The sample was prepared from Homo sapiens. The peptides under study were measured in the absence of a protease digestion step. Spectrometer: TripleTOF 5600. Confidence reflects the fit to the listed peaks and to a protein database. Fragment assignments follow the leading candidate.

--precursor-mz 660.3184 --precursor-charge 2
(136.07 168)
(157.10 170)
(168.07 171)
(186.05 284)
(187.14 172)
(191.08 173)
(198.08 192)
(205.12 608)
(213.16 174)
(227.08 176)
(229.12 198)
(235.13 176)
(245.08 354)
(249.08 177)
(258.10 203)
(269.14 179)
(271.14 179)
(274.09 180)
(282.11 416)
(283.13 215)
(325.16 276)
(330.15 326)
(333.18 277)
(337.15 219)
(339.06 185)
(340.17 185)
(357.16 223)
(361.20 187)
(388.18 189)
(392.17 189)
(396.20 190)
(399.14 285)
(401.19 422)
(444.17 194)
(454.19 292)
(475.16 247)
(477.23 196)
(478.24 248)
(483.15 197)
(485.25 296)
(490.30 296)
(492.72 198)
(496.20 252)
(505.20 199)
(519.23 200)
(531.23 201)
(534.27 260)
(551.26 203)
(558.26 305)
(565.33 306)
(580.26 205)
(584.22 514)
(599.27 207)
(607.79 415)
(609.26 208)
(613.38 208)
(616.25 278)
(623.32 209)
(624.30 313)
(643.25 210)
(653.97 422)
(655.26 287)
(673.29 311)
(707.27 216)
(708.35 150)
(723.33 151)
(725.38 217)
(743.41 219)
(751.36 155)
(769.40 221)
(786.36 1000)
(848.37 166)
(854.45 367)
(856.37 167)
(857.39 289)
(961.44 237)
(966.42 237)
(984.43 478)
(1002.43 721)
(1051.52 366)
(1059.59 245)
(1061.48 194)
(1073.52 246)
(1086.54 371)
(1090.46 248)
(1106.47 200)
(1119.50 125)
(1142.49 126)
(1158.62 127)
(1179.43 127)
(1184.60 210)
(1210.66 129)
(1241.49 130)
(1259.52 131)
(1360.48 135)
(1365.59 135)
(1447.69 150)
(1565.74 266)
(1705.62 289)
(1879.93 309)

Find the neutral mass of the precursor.
Neutral mass: 1318.622 Da; formula: (m/z − 1.00728) × 2.

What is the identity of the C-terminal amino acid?
Serine (S)

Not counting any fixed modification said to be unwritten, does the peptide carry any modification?
Modifications to report: none.

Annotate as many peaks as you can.
205.12: y2 +VS
534.27: y5 +SEL
245.08: b2 +DE
444.17: b4 +QA
673.29: b7 +ASA
786.36: b8 +I
1002.43: b10 +SE
584.22: b6-H2O
655.26: b7-H2O
856.37: b9-NH3
984.43: b10-H2O

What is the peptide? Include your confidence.
DEQAASAISELVS (confidence 0.99)